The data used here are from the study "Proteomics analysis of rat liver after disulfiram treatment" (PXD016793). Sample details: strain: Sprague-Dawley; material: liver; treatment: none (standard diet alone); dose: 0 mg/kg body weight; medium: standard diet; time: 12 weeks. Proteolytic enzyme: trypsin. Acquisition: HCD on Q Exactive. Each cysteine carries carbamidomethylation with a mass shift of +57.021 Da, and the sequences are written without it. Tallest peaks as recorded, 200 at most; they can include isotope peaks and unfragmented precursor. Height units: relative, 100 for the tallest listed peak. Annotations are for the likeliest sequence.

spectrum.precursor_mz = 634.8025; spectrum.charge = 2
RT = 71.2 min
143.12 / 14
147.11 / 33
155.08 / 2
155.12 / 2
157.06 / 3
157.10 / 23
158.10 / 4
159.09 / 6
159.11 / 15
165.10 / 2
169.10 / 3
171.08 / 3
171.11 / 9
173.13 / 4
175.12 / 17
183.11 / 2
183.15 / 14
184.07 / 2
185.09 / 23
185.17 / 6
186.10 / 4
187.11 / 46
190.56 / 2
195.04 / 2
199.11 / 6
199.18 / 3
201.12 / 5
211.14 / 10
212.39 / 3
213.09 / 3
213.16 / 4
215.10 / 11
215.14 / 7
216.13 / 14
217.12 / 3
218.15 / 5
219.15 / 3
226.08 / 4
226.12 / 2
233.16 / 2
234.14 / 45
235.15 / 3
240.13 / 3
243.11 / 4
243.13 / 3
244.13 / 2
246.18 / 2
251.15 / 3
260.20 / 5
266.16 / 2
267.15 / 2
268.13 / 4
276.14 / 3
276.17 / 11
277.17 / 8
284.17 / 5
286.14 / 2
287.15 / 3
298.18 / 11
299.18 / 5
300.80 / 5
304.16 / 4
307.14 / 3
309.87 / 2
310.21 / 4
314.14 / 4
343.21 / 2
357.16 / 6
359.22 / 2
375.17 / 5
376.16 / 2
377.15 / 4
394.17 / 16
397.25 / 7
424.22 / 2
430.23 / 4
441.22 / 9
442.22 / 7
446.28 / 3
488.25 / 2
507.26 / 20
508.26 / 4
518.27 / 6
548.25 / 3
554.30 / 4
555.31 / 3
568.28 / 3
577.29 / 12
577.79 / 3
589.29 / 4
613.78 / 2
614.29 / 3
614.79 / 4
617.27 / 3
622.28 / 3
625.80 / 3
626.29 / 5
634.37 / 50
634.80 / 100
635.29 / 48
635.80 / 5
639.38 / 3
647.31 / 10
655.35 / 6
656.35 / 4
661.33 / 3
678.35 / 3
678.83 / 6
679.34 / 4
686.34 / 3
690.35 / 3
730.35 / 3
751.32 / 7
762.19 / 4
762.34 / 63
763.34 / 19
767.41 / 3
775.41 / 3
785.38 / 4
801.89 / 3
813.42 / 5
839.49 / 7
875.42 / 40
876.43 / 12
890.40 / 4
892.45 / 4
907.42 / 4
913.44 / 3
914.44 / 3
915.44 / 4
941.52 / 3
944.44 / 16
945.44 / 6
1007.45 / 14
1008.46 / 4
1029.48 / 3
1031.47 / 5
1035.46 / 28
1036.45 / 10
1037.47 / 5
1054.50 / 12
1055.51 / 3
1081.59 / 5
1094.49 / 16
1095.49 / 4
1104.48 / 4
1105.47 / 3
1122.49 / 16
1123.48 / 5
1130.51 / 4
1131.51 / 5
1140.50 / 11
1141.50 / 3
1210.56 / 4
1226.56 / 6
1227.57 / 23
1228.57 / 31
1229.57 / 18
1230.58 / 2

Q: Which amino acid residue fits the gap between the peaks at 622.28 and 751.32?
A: They sit 129.04 apart, and that matches glutamate (E) (residue mass 129.04).

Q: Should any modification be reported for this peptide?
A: The answer is no.

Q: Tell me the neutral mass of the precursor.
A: Multiplying (m/z − 1.00728) by 2 gives a neutral mass of 1267.590 Da.

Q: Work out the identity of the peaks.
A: {"147.11": "y1", "234.14": "y2", "394.17": "y3", "507.26": "y4", "622.28": "y5", "751.32": "y6", "1054.50": "y8", "577.29": "y9²⁺", "215.10": "b2", "518.27": "b4", "647.31": "b5", "762.34": "b6", "875.42": "b7", "1035.46": "b8", "1122.49": "b9", "216.13": "y2-H2O", "217.12": "y2-NH3", "377.15": "y3-NH3", "890.40": "y7-NH3", "1037.47": "y8-NH3", "568.28": "y9-H2O²⁺", "1104.48": "b9-H2O", "1105.47": "b9-NH3", "187.11": "a2", "1094.49": "a9", "625.80": "p-H2O²⁺", "626.29": "p-NH3²⁺", "634.80": "p²⁺", "235.15": "y2 isotope", "508.26": "y4 isotope", "577.79": "y9²⁺ isotope", "763.34": "b6 isotope", "876.43": "b7 isotope", "1036.45": "b8 isotope", "1055.51": "y8 isotope", "1095.49": "a9 isotope"}

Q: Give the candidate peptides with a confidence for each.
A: DVFREDLCSK
ID confidence: 99%

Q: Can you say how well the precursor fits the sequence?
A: The calculated m/z equals 634.8006; accordingly, the error equals +3.0 ppm.

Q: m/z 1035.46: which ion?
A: m/z 1035.46 corresponds to b8, i.e. the first 8 residues (DVFREDLC), charge 1+.

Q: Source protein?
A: Proteasome activator complex subunit 1 (Psme1, Q63797), residues 15 to 24.